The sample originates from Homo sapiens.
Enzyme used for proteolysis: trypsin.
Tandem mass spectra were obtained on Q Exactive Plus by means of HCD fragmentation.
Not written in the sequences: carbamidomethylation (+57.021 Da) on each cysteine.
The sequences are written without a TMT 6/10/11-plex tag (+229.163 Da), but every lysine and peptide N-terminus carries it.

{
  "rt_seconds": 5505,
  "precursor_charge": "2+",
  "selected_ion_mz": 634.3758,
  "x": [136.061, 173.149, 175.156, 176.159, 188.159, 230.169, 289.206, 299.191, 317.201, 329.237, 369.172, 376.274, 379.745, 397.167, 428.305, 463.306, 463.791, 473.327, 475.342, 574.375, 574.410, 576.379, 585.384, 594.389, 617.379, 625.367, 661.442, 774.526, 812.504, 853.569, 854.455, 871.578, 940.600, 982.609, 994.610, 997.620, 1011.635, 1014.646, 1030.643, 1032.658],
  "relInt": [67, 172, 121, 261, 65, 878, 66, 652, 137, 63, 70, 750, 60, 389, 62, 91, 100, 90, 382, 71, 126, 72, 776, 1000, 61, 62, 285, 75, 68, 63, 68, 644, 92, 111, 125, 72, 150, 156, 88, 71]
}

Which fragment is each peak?
y_1 376.274 | y_2 475.342 | y_3 574.410 | y_4 661.442 | y_5 774.526 | y_6 871.578 | b_1 397.167 | y_6-H2O 853.569 | a_1 369.172 | precursor-H3PO4^2 585.384 | precursor-H2O^2 625.367 | intact tag 230.169

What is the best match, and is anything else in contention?
* S[Phospho]PLSVVK, 0.99

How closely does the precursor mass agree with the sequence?
+1.3 ppm, based on a calculated m/z of 634.3750.

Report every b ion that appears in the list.
b1.

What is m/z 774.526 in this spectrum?
The ion y_5 gives the peak at m/z 774.526; it corresponds to the last 5 residues (LSVVK), charge 1+.